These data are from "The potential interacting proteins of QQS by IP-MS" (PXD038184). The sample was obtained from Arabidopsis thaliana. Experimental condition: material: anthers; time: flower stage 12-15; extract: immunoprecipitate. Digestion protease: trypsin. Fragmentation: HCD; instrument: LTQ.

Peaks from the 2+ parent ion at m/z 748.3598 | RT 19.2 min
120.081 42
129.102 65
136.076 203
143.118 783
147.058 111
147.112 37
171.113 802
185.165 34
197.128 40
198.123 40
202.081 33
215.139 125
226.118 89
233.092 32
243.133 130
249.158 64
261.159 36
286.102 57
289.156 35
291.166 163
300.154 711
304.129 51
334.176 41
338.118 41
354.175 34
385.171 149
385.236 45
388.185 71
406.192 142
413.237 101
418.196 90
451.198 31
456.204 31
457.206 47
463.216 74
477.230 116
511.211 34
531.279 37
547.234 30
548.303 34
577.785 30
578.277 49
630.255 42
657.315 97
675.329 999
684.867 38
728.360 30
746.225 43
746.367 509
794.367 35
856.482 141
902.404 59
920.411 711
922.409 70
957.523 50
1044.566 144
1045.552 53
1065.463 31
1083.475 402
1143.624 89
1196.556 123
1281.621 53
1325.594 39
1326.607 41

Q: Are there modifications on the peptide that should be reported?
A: Yes. Reportable: propionamide on C6.

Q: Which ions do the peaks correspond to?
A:
147.112,y1 +K
291.166,y3 +GS
406.192,y4 +D
477.230,y5 +A
578.277,y6 +T
675.329,y7 +P
746.367,y8 +A
920.411,y9 +C[Propionamide]
1083.475,y10 +Y
1196.556,y11 +L
1325.594,y12 +E
171.113,b2 +GI
300.154,b3 +E
413.237,b4 +L
129.102,y1-H2O
388.185,y4-H2O
657.315,y7-H2O
728.360,y8-H2O
902.404,y9-H2O
1065.463,y10-H2O
143.118,a2
215.139,int IE-CO
243.133,int IE
338.118,int YC[Propionamide]
385.171,int PTAD
451.198,int LYC[Propionamide]
136.076,Y immonium
1326.607,y12 isotope

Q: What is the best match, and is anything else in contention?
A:
1. GIELYC[Propionamide]APTADGSK (prob. 0.90)

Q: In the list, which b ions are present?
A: b2, b3 and b4.

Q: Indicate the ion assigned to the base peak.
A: m/z 675.329 is identified as y7, representing the last 7 residues (PTADGSK), charge 1+.

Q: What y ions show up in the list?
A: y1, y3, y4, y5, y6, y7, y8, y9, y10, y11 and y12.

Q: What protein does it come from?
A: Nitrilase 1 (NIT1, P32961), residues 202 to 215 (not unique: other genes encoding it, 4).